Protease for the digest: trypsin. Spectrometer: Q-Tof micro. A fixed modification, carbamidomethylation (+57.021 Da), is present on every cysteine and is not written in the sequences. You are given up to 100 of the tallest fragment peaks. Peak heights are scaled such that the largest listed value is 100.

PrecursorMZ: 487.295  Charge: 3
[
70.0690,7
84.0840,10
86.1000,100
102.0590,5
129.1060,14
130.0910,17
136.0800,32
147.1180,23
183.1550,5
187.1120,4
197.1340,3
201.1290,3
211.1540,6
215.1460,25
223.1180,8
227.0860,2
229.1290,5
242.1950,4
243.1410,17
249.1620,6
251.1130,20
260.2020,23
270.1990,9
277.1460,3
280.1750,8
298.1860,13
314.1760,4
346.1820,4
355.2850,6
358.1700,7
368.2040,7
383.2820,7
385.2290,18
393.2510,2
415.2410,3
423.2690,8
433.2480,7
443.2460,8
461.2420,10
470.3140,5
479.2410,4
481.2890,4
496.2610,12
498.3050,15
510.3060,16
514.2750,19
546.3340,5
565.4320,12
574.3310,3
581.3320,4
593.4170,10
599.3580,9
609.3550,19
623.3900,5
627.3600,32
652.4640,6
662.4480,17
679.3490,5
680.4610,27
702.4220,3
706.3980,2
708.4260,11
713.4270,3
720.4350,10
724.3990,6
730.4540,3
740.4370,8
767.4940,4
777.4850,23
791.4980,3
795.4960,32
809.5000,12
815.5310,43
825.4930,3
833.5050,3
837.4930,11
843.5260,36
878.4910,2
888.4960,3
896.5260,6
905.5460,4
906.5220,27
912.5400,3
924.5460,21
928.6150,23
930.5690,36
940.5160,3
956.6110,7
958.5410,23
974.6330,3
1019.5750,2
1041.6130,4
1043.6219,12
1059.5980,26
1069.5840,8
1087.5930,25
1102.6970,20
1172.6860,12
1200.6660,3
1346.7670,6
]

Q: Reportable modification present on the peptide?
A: No, nothing to report.

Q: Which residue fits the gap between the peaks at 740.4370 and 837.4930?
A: The gap is 97.0560, which matches proline (P), residue mass 97.0528.

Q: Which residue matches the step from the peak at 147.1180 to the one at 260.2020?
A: The separation is 113.0840, consistent with leucine or isoleucine (L/I) at residue mass 113.0841.

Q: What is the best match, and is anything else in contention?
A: LEDLRIPISYIK, 99%

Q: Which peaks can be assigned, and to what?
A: 147.1180 -> y1, 260.2020 -> y2, 423.2690 -> y3, 510.3060 -> y4, 623.3900 -> y5, 720.4350 -> y6, 833.5050 -> y7, 1102.6970 -> y9, 609.3550 -> y10^2, 1346.7670 -> y11, 243.1410 -> b2, 358.1700 -> b3, 627.3600 -> b5, 314.1760 -> b5^2, 740.4370 -> b6, 837.4930 -> b7, 1200.6660 -> b10, 129.1060 -> y1-18, 130.0910 -> y1-17, 702.4220 -> y6-18, 815.5310 -> y7-18, 1019.5750 -> b9-18, 215.1460 -> a2, 599.3580 -> a5, 809.5000 -> a7, 1172.6860 -> a10, 481.2890 -> precursor-18^3, 383.2820 -> LRI internal, 385.2290 -> DLR internal, 461.2420 -> PISY internal, 498.3050 -> DLRI internal, 514.2750 -> EDLR internal, 574.3310 -> PISYI internal, 84.0840 -> imm. K-17, 86.1000 -> imm. L/I, 102.0590 -> imm. E, 136.0800 -> imm. Y

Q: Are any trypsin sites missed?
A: The sequence shows 1: after R5.

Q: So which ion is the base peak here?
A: The signal at m/z 86.1000 corresponds to imm. L/I, namely the immonium ion of leucine or isoleucine.